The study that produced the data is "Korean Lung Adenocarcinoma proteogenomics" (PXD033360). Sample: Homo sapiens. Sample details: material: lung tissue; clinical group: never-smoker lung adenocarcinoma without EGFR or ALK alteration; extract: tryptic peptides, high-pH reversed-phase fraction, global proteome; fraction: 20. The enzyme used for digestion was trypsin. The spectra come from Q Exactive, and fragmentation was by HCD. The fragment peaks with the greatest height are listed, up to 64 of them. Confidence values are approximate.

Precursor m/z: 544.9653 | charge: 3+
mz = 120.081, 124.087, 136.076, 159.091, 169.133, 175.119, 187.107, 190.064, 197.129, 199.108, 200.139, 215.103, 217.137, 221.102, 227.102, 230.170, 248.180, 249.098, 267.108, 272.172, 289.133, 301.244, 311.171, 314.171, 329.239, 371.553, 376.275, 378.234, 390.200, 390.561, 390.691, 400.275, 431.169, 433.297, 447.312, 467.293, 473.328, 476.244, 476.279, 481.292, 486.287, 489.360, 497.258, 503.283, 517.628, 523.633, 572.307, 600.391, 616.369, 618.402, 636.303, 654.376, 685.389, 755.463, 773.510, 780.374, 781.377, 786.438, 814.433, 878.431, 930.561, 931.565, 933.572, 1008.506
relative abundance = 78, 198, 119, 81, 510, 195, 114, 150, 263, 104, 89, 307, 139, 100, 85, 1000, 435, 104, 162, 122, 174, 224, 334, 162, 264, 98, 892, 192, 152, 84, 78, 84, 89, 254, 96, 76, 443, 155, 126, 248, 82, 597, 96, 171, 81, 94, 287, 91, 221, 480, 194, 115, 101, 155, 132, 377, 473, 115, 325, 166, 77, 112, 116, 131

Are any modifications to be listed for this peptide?
Yes; a TMT 6/10/11-plex tag on the N-terminus, oxidation on M2, carbamidomethylation on C3 and a TMT 6/10/11-plex tag on K9.

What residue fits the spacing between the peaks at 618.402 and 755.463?
That is a gap of 137.061, so it matches histidine (H) (residue mass 137.059).

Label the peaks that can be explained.
230.17: tag ion
301.24: a(1)
329.24: b(1)
376.28: y(1)
378.23: y(4)++
476.28: b(2)
489.36: y(2)
523.63: precursor-CH4SO+++
572.31: b(3)-CH4SO
600.39: y(3)-H2O
618.40: y(3)
636.30: b(3)
685.39: b(4)-CH4SO
755.46: y(4)
814.43: b(5)-CH4SO
878.43: b(5)

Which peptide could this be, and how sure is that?
[TMT6plex]-VM[Oxidation]C[Carbamidomethyl]IEHEIK[TMT6plex]
Match confidence: very strong
Close rivals: none

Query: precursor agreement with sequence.
Compared with the calculated m/z (544.9666), the error amounts to -2.5 ppm.

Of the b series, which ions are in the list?
b1, b2, b3 and b5.

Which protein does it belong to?
Signal transducer and activator of transcription 1-alpha/beta (STAT1, P42224), residues 153 to 161.

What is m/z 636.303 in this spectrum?
The peak at m/z 636.303 comes from b(3), that is, the first 3 residues (VMC), charge 1+.